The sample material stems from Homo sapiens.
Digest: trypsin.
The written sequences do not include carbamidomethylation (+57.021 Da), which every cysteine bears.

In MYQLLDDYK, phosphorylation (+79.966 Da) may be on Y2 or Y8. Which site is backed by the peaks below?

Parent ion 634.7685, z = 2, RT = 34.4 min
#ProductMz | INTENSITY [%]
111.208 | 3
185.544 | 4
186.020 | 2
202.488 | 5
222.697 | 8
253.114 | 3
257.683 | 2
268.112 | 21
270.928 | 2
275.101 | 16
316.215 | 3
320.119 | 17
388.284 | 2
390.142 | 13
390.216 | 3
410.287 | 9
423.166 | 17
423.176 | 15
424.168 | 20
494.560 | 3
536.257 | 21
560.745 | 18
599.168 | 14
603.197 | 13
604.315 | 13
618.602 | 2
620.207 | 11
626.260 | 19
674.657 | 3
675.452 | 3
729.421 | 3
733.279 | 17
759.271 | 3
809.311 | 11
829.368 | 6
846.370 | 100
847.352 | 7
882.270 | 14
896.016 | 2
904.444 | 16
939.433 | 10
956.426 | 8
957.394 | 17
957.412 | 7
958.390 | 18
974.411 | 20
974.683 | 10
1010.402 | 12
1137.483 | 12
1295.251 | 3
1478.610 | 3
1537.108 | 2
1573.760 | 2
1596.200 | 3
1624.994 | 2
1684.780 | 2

Checked against b4 at 536.257, y6 at 846.370 and y7 at 974.411: Y8 fits, no fit for Y2. The peptide is MYQLLDDY[Phospho]K, with the modification on Y8.

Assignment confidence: 0.99
What each peak is: [(846.370, "y6"), (536.257, "b4"), (974.411, "y7"), (626.260, "prec-17(2+)"), (958.390, "y7-17+i"), (733.279, "y5"), (423.166, "b3"), (957.394, "y7-17"), (390.142, "y2"), (1137.483, "y8"), (620.207, "y4"), (956.426, "y7-18")]